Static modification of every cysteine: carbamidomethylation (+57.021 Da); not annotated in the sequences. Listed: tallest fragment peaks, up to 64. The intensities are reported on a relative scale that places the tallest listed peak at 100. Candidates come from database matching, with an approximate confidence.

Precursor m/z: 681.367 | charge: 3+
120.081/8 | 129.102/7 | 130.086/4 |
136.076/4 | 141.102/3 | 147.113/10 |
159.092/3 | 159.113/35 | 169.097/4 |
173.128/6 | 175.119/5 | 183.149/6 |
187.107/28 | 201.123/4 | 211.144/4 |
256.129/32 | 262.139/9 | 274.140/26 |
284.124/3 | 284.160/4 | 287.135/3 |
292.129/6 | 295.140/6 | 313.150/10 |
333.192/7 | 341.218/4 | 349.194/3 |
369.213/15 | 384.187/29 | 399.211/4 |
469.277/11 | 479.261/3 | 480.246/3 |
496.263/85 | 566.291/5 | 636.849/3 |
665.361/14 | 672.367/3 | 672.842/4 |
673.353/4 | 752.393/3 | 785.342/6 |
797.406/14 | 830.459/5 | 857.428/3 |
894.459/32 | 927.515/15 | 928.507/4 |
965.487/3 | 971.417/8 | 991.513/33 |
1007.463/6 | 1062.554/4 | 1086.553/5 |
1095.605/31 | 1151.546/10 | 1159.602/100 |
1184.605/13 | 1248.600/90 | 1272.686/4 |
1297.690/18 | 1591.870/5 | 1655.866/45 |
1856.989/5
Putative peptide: SVSLPSQALPAPPPGHM[+15.9949]AIR, probability 98%
PTMs: oxidation on M17
Chemical formula: C90H148N26O26S
Bond coverage: 11 of 19
Neutral mass: 2041.079 Da
Annotation: y1 at 175.119 | y7 at 797.406 | y7²⁺ at 399.211 | y8 at 894.459 | y9 at 991.513 | y9²⁺ at 496.263 | y10 at 1062.554 | y11 at 1159.602 | y12 at 1272.686 | y12²⁺ at 636.849 | y13²⁺ at 672.367 | y16 at 1655.866 | b2 at 187.107 | b3 at 274.140 | y8-CH4SO at 830.459 | y9-CH4SO at 927.515 | y11-CH4SO at 1095.605 | y16-CH4SO at 1591.870 | b2-H2O at 169.097 | b3-H2O at 256.129 | b4-H2O at 369.213 | b8-H2O at 752.393 | a2 at 159.113 | int. SL-CO at 173.128 | int. LP-CO at 183.149 | int. SL at 201.123 | int. LP at 211.144 | int. SQA at 287.135 | int. PSQ-H2O at 295.140 | int. PSQ at 313.150 | int. PSQA at 384.187

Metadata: Source species: Nicotiana benthamiana. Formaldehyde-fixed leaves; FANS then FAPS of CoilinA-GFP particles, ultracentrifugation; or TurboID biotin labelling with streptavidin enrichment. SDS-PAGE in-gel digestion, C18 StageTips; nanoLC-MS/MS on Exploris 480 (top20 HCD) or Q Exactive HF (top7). Peptides were generated by digestion with trypsin. Processing: isotope clusters collapsed and converted to charge 1; other peaks left as measured.